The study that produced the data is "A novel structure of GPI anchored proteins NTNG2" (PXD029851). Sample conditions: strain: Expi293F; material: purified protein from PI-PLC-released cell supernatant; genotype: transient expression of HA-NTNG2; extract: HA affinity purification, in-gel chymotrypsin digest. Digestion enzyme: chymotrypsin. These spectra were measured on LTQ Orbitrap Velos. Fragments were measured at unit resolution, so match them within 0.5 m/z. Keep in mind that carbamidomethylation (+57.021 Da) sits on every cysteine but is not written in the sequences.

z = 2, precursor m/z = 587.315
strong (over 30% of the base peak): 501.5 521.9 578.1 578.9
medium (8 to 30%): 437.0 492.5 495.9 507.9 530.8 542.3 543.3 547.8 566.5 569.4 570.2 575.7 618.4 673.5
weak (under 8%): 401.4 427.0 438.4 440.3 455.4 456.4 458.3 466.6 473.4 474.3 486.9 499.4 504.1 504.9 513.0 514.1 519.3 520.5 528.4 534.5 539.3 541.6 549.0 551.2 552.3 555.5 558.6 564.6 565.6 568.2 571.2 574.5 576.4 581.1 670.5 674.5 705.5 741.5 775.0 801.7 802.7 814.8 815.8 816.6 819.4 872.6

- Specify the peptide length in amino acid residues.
  Number of residues: 11.

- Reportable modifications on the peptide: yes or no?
  Modifications to report: none.

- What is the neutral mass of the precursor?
  From (m/z − 1.00728) × 2 we get 1172.615 Da.

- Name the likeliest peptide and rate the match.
  GDEAQSKRGIL (high)

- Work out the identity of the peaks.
  458.3 (y4) | 673.5 (y6) | 801.7 (y7) | 521.9 (b10(2+)) | 569.4 (y5-17) | 492.5 (y9-18(2+)) | 437.0 (y8(2+) or b8(2+)) | 501.5 (y9(2+) or b5) | 578.1 (precursor-18(2+)) | 674.5 (y6 M+1) | 802.7 (y7 M+1)